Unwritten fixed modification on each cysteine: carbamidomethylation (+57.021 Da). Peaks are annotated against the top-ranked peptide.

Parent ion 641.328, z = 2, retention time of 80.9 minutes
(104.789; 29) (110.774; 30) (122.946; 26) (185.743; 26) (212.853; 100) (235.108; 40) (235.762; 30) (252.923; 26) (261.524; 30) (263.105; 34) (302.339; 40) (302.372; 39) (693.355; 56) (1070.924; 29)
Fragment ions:
- a2, 235.108
- b2, 263.105
- y6, 693.355
Shortlist:
* DFIVNPSFNTK	uncertain

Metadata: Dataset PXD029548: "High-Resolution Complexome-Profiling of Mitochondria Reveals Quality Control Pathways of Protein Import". Sample source (organism): Saccharomyces cerevisiae. Recorded for this sample: material: isolated mitochondria; extract: digitonin-solubilised protein complexes, blue native gel slice; fraction: gel slice 113. The peptides result from digestion with trypsin. For these measurements the instrument was Orbitrap Exploris 480.